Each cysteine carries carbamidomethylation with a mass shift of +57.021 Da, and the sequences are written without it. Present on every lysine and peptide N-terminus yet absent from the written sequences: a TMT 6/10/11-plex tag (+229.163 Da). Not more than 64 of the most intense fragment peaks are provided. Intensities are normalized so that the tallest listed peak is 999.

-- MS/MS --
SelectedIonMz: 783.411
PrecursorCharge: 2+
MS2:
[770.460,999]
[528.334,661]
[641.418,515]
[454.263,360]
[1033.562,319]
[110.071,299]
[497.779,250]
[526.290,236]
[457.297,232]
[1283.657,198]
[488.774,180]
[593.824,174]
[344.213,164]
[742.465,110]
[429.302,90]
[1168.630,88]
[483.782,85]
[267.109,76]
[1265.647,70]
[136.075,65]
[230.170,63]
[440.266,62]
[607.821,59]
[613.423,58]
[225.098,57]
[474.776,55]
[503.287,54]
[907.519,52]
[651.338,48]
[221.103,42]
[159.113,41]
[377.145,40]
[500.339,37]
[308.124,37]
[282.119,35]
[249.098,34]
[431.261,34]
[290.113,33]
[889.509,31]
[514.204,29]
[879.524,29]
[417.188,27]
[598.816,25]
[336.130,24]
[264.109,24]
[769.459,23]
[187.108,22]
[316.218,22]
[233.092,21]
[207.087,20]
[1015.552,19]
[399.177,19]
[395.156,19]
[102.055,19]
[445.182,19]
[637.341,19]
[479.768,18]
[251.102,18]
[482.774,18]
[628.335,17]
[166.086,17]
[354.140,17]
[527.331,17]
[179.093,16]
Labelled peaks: 102.055 [imm. E]; 110.071 [imm. H]; 136.075 [imm. Y]; 159.113 [int(SV-CO)]; 166.086 [y(1)]; 187.108 [int(SV)]; 207.087 [int(HS-H2O)]; 225.098 [int(HS)]; 230.170 [whole tag]; 233.092 [int(YS-H2O)]; 249.098 [int(EH-H2O)]; 251.102 [int(YS)]; 264.109 [int(HSG-H2O)]; 267.109 [int(EH)]; 282.119 [int(HSG)]; 290.113 [int(SGY-H2O)]; 308.124 [int(SGY)]; 316.218 [a(1)]; 336.130 [int(EHS-H2O)]; 344.213 [b(1)]; 354.140 [int(EHS)]; 395.156 [int(SGYS)]; 429.302 [a(2)]; 440.266 [b(2)-NH3]; 445.182 [int(HSGY)]; 454.263 [b(6)++]; 457.297 [b(2)]; 488.774 [b(7)-H2O++]; 497.779 [b(7)++]; 500.339 [a(3)]; 526.290 [b(8)++]; 528.334 [b(3)]; 598.816 [b(9)-H2O++]; 607.821 [b(9)++]; 613.423 [a(4)]; 641.418 [b(4)]; 651.338 [b(10)++]; 742.465 [a(5)]; 770.460 [b(5)]; 879.524 [a(6)]; 889.509 [b(6)-H2O]; 907.519 [b(6)]; 1033.562 [b(8)-H2O]; 1283.657 [b(10)-H2O]
Peptide: NIAIEHSGYSVF
Assignment confidence: 0.99
Explained intensity: 87%; Bond coverage: 11 of 11; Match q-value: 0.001

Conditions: Proteins were subjected to digestion with trypsin. Instrument of acquisition: Orbitrap Fusion Lumos.